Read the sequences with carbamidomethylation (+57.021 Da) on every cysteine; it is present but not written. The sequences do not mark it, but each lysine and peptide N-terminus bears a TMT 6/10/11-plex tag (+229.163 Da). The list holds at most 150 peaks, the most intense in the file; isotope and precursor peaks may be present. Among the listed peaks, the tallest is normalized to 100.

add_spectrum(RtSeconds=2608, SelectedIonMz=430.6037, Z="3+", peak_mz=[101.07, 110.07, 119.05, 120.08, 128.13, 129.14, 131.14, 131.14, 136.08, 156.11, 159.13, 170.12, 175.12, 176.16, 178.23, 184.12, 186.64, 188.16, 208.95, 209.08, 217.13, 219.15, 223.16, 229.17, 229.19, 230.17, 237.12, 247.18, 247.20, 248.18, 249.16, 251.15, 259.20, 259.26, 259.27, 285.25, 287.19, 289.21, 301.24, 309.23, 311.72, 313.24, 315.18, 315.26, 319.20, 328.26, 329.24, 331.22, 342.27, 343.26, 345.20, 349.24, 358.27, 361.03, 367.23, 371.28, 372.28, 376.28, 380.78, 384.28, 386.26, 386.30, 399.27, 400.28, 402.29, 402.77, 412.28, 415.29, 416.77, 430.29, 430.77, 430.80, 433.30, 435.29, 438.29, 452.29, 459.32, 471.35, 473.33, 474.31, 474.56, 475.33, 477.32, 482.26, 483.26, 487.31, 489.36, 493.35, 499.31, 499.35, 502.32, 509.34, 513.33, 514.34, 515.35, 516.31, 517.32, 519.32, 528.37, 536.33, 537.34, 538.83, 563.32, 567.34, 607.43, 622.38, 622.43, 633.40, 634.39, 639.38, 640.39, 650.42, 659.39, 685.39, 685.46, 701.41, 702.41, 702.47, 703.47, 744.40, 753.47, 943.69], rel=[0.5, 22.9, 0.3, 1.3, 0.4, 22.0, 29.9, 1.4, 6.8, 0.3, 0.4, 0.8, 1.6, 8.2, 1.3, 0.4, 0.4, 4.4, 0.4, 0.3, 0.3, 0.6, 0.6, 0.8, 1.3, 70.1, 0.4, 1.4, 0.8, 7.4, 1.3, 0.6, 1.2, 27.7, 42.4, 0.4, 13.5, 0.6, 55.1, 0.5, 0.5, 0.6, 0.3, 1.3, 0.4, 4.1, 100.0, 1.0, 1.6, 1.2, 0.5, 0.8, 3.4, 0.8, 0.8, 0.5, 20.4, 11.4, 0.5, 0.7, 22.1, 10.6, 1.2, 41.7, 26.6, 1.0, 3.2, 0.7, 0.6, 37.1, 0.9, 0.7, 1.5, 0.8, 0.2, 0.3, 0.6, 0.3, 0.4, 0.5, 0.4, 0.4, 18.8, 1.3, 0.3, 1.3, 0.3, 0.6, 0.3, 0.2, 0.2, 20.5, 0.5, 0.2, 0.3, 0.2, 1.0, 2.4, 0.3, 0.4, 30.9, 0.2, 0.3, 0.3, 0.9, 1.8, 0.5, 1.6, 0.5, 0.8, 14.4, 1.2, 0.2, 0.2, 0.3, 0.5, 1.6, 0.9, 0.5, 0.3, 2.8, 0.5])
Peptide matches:
* GIHLYTK (almost certain, 99%)
PTMs: only the fixed ones | Chemical formula: C55[13C]8H102N12[15N]2O14 | Error: -1.3 ppm | Explained intensity: 46% | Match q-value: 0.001 | From protein: Anti-sigma-G factor Gin (csfB, P37534) | Residues: 21-27 | Protein's organism: Bacillus subtilis | Neutral mass: 1288.789 Da
What each peak is: 230.17 cleaved tag, 400.28 b(2), 537.34 b(3), 131.14 reporter, 110.07 imm(H), 129.14 reporter, 509.34 a(3), 372.28 a(2), 477.32 y(2), 640.39 y(3), 287.19 b(1), 376.28 y(1), 136.08 imm(Y), 358.27 y(1)-H2O, 753.47 y(4), 519.32 b(3)-H2O, 622.38 y(3)-H2O, 131.14 reporter, 650.42 b(4), 259.20 a(1), 459.32 y(2)-H2O, 622.43 a(4), 128.13 reporter

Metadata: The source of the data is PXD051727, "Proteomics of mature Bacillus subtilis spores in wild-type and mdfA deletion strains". The sample was prepared from Bacillus subtilis PY79. Experimental condition: strain: PY79; material: mature spores; extract: high pH reversed-phase peptide fraction; fraction: 7. Cleaved with trypsin. The mass spectrometer was Orbitrap Fusion.